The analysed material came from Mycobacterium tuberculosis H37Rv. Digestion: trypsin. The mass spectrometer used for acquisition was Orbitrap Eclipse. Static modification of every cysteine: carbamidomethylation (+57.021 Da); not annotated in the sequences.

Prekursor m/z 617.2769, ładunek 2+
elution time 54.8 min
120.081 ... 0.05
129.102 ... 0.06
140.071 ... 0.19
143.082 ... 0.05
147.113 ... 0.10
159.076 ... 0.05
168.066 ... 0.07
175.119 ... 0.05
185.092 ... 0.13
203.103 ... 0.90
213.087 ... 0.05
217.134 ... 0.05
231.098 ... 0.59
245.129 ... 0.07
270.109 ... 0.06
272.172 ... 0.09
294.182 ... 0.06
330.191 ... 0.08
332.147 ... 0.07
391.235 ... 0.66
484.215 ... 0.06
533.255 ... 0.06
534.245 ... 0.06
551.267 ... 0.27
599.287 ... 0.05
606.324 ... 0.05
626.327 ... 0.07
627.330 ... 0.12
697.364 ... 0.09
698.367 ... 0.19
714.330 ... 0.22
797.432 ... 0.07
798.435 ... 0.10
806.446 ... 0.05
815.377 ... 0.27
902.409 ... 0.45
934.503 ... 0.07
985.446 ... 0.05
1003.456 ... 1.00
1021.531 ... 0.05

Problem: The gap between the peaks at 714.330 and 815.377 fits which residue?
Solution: Difference 101.047, in line with threonine (T) (residue mass 101.048).

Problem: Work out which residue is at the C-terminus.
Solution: K (lysine).

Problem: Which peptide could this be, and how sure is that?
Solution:
1) TETSTYCPFK (firm, 99%)

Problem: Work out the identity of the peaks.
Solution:
- 1003.456: y8
- 203.103: a2
- 391.235: y3
- 231.098: b2
- 902.409: y7
- 815.377: y6
- 551.267: y4
- 714.330: y5
- 147.113: y1
- 332.147: b3
- 245.129: int PF
- 534.245: y4-NH3
- 294.182: y2
- 533.255: y4-H2O
- 129.102: y1-H2O
- 213.087: b2-H2O
- 217.134: int PF-CO
- 985.446: y8-H2O
- 120.081: imm F